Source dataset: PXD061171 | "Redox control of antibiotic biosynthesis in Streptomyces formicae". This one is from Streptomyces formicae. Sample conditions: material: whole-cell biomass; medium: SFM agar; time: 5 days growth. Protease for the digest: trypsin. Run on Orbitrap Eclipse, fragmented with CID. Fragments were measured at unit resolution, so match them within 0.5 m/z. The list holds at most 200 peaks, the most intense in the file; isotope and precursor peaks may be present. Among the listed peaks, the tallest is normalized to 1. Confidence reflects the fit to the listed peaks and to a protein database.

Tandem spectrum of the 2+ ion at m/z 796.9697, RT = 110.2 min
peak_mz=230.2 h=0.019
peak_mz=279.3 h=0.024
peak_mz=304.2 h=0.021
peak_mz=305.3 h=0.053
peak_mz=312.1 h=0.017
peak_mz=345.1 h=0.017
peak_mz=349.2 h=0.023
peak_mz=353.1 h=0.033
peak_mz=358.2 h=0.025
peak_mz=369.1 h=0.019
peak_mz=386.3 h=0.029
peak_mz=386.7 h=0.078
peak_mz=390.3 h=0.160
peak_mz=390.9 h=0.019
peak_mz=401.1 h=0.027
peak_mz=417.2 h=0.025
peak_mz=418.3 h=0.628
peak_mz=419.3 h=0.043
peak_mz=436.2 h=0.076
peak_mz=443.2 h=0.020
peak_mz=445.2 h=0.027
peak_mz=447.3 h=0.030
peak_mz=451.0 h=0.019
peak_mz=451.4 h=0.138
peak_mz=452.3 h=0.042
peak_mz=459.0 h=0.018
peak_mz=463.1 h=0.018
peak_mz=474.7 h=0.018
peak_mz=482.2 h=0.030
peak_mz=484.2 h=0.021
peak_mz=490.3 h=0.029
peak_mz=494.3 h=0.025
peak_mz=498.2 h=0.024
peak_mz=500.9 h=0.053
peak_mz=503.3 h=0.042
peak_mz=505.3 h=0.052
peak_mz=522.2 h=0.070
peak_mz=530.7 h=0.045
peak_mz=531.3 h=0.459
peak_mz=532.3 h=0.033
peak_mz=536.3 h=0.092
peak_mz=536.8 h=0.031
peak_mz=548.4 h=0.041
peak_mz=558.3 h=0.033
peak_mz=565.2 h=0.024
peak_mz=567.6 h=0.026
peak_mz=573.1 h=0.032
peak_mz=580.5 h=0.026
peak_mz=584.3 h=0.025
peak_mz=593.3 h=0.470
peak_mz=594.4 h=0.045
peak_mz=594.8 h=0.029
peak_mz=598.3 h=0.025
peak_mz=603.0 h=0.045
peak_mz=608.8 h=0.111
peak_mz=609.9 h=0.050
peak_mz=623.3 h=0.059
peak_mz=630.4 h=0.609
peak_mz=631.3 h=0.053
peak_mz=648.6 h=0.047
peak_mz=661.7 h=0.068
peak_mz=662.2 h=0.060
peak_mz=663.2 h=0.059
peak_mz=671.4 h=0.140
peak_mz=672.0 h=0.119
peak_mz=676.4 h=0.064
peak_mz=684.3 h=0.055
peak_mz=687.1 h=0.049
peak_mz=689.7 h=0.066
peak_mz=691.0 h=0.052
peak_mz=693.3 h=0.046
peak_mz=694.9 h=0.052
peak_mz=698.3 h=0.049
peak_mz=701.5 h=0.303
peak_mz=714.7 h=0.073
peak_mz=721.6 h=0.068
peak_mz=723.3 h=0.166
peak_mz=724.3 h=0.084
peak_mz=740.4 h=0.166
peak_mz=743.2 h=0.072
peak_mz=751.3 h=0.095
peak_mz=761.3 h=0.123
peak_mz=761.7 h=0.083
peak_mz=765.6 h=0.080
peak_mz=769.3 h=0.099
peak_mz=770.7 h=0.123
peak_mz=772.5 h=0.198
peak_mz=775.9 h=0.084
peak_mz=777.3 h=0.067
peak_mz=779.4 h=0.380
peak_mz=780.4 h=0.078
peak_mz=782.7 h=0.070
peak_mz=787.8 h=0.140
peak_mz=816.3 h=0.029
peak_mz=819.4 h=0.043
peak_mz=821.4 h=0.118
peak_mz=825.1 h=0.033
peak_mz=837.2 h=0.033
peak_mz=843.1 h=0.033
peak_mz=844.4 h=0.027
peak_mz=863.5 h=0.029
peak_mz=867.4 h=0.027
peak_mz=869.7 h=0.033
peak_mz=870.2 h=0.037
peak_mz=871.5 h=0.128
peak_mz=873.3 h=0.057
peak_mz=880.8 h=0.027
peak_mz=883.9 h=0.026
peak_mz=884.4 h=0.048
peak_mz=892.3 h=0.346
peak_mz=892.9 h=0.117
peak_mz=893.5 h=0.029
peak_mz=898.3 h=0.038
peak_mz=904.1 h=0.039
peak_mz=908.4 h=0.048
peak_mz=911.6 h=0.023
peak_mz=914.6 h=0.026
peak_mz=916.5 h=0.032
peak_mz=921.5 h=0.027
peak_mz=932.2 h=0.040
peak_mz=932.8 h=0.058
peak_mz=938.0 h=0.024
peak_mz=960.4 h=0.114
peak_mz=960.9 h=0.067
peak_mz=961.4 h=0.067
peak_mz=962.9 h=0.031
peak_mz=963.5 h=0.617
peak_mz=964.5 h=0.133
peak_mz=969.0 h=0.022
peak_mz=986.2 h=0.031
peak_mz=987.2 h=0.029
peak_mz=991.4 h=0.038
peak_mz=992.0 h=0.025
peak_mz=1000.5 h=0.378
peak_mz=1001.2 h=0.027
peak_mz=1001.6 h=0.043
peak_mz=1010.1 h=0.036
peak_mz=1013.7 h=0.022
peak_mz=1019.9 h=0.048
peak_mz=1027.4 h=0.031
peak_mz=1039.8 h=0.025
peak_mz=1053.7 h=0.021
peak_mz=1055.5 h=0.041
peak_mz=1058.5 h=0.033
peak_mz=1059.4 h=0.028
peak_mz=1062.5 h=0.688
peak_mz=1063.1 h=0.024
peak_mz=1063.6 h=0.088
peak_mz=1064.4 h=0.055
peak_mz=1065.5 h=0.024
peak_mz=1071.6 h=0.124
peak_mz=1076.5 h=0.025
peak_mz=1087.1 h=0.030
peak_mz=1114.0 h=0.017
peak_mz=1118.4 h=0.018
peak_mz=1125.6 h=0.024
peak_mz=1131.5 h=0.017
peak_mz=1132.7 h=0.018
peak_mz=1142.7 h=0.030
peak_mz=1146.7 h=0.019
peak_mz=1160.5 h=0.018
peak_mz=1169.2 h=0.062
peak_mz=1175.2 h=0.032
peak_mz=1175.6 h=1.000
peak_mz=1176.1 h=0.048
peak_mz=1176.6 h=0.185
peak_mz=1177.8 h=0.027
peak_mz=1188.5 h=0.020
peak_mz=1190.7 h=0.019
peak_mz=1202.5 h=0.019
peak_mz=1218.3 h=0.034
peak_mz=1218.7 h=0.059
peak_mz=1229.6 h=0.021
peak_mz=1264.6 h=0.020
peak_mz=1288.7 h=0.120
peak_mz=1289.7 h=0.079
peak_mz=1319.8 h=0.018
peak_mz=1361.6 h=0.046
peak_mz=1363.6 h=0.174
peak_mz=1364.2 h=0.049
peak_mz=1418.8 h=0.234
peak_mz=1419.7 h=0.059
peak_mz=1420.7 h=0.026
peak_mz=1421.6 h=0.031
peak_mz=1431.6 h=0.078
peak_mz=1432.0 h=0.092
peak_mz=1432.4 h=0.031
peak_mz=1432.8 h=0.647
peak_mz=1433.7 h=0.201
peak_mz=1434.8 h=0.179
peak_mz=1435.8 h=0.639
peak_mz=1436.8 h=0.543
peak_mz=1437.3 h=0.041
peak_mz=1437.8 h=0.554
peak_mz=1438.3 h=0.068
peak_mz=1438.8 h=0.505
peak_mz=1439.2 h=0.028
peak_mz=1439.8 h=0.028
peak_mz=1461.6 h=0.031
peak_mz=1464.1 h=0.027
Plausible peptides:
1. [TMTpro]-LLVAAVEAFAER - 99%
Mods: a TMTpro tag on the N-terminus | Formula: C67[13C]7H122N16[15N]2O20 | Theoretical neutral mass: 1591.9258 Da | Mass error: -0.6 ppm | Intensity explained: 39% | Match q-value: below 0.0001 | Neutral mass: 1591.925 Da
Assignments: 304.2 y2 | 522.2 y4 | 593.3 y5 | 821.4 y7 | 892.3 y8 | 963.5 y9 | 1062.5 y10 | 1175.6 y11 | 418.3 b1 | 531.3 b2 | 630.4 b3 | 701.5 b4 | 772.5 b5 | 871.5 b6 | 1000.5 b7 | 1071.6 b8 | 1218.7 b9 | 1418.8 b11 | 358.2 y3-NH3 | 1053.7 b8-H2O | 390.3 a1 | 503.3 a2 | 787.8 precursor-H2O^2 | 419.3 b1 iso1 | 532.3 b2 iso1 | 594.4 y5 iso1 | 631.3 b3 iso1 | 964.5 y9 iso1 | 1419.7 b11 iso1